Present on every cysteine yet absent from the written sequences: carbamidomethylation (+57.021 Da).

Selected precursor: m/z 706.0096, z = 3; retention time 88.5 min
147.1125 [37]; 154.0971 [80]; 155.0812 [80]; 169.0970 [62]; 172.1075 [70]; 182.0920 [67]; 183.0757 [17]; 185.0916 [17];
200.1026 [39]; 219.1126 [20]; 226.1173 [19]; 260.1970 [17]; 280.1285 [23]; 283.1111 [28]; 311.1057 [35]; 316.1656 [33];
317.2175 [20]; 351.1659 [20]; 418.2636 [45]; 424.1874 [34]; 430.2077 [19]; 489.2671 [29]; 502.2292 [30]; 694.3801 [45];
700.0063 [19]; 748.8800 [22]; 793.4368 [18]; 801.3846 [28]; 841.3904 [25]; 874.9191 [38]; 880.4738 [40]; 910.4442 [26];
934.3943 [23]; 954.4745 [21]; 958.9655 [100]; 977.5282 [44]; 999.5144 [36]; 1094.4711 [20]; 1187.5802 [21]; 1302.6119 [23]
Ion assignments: no assignments
ID: no reliable match
Observed mass: 2115.007 Da

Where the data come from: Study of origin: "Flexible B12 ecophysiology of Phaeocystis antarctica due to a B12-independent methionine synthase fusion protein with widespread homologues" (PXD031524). The sample is from Phaeocystis antarctica. Proteolytic enzyme: trypsin. Data acquired on Q Exactive.